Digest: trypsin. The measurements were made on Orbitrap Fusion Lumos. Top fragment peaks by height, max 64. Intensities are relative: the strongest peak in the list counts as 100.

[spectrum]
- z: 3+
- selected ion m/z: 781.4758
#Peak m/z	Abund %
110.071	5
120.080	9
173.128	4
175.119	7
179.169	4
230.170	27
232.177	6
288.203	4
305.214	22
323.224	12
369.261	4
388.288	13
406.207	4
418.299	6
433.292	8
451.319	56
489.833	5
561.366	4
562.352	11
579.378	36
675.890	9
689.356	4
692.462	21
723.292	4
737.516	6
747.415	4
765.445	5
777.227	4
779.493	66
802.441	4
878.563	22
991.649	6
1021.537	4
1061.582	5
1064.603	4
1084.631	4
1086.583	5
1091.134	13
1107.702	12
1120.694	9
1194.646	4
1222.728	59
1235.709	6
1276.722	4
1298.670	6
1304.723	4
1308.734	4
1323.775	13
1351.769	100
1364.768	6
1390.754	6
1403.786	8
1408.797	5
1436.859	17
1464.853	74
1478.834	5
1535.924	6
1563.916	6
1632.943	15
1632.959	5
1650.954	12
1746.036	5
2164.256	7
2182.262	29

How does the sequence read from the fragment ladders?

Taking the precursor at m/z 781.4758 with its charge of 3+, we get a neutral mass of 2341.406 Da.

y ladder as read from the C-terminus, with water plus a proton (19.018) as the base:
y1 451.319: +432.301 = K(+304.21)
y2 579.378: +128.059 = Q
y3 692.462: +113.084 = L/I
y4 779.493: +87.031 = S
y5 878.563: +99.070 = V
y6 991.649: +113.086 = L/I
y7 1120.694: +129.045 = E
y8 1235.709: +115.015 = D
y9 1364.768: +129.059 = E
Remainder from the last y ion to MH+: 977.64 = a gap (residues unknown)

From the N-terminus, the b series, with one proton (1.007) as its origin:
b1 737.516: +736.509 = K(+304.21) with the terminal +304.21
b? 1107.702: +370.186 = a gap (residues unknown)
b? 1222.728: +115.026 = D
b? 1351.769: +129.041 = E
b? 1464.853: +113.084 = L/I
b? 1563.916: +99.063 = V
b? 1650.954: +87.038 = S
From the final b ion to the whole peptide (MH+ minus water): 673.45 = a gap (residues unknown)

b 737.516 plus y 1364.768 differs from the neutral mass plus two protons by 241.14 = a gap consistent with L/I + Q

From these steps alone: [TMTpro]-K[TMTpro][241.14]EDELVSLQK[TMTpro]. L is written for L/I.

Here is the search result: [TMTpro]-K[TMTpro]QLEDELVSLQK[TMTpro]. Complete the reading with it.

- QL: calculated 241.143, observed 241.14
Its calculated mass is 2341.404 Da, and the precursor gives 2341.406.

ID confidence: 99%
Identified fragments: 305.214 [tag ion], 369.261 [b1²⁺], 433.292 [b2²⁺], 451.319 [y1], 489.833 [b3²⁺], 561.366 [y2-H2O], 562.352 [y2-NH3], 579.378 [y2], 692.462 [y3], 737.516 [b1], 779.493 [y4], 878.563 [y5], 991.649 [y6], 1107.702 [b4], 1120.694 [y7], 1222.728 [b5], 1235.709 [y8], 1323.775 [a6], 1351.769 [b6], 1364.768 [y9], 1436.859 [a7], 1464.853 [b7], 1535.924 [a8], 1563.916 [b8], 1632.943 [b9-H2O], 1650.954 [b9], 1746.036 [b10-H2O]